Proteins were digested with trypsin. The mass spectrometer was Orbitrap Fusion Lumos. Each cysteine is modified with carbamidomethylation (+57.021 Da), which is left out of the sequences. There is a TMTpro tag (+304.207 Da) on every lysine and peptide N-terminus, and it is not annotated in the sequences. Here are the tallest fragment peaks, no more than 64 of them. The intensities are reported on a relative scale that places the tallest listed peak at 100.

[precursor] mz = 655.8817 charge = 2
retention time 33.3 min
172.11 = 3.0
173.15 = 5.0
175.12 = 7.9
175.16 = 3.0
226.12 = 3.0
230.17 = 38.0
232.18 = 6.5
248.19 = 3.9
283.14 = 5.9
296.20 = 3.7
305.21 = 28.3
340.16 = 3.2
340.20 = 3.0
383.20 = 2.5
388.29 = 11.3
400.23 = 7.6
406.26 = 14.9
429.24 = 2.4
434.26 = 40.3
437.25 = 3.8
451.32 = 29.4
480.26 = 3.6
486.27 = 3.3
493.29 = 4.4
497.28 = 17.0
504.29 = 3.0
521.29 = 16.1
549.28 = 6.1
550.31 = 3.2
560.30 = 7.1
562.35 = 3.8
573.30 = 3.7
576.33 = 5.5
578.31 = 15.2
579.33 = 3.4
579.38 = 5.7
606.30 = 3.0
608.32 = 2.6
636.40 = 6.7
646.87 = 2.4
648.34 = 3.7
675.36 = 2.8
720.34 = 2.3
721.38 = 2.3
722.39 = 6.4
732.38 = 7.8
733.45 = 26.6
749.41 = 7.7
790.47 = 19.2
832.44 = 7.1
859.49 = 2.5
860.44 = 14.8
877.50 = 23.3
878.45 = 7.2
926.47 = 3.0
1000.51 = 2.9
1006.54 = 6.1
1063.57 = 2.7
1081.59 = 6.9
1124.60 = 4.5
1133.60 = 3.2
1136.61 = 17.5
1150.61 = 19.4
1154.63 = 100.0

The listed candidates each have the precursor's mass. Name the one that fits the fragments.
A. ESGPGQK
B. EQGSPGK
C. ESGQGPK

Candidate A. Matched fragment ions of the b and y series: 12 for A, 4 for B and 8 for C.

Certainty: 0.99
Marked peaks:
283.14 int(PGQ)
305.21 cleaved tag
340.16 int(GPGQ)
406.26 a1
434.26 b1
451.32 y1
493.29 a2
521.29 b2
550.31 a3
560.30 b3-H2O
562.35 y2-NH3
578.31 b3
579.38 y2
636.40 y3
646.87 parent-H2O++
675.36 b4
732.38 b5
733.45 y4
790.47 y5
832.44 a6
859.49 y6-H2O
860.44 b6
877.50 y6